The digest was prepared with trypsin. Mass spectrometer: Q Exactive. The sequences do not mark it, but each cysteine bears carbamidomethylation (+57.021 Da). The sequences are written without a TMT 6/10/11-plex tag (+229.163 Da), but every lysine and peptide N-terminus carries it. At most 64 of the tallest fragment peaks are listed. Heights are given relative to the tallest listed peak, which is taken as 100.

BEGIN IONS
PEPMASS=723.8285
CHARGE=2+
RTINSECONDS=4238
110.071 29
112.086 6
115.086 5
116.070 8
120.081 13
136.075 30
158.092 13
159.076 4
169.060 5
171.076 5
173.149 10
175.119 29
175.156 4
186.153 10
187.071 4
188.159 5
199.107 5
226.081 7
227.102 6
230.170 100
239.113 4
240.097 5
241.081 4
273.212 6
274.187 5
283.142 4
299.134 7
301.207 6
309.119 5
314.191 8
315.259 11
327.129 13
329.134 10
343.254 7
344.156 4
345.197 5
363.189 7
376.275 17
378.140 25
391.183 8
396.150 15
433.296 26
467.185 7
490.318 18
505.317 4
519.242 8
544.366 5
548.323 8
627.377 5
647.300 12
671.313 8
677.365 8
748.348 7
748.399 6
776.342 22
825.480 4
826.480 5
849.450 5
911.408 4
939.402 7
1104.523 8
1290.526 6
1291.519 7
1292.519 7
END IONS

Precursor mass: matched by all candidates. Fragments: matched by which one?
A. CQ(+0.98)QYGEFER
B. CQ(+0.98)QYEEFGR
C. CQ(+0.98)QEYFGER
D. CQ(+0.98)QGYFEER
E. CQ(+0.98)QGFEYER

The answer is CQ(+0.98)QEYFGER, option C. Matches among the b and y ions: 3 for A, 4 for B, 6 for C, 3 for D and 3 for E.

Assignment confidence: probable, 95%
Peaks accounted for: 112.086 immonium R-NH3; 120.081 immonium F; 136.075 immonium Y; 158.092 y1-NH3; 175.119 y1; 230.170 cleaved tag; 344.156 y3-NH3; 519.242 b2; 647.300 b3; 671.313 y5; 748.348 a4; 776.342 b4; 911.408 a5; 939.402 b5